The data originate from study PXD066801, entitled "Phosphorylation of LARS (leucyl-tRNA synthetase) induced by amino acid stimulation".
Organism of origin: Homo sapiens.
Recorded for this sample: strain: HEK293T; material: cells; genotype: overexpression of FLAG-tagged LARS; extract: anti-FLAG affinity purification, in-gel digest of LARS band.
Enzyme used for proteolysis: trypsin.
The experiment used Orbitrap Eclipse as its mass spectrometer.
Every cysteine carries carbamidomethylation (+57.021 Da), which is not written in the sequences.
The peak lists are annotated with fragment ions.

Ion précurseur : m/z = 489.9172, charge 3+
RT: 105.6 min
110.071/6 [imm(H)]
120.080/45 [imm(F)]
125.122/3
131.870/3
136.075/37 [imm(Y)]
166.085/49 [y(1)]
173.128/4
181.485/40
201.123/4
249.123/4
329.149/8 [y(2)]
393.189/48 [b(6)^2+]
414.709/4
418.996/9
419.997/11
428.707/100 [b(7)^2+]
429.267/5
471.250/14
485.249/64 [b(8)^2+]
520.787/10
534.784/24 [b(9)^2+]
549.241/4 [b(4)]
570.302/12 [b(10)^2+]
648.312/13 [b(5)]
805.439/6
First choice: RNDYVHALVAYF, probability 99%
Molecular formula: C69H98N18O18; Monoisotopic mass: 1466.7306 Da; Precursor mass error: -0.6 ppm; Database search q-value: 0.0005; Source protein: Protein arginine N-methyltransferase 1 (PRMT1, Q99873); Species: Homo sapiens; Cleavage: one end was not made by the enzyme; Residues the ladder does not order: R1-Y4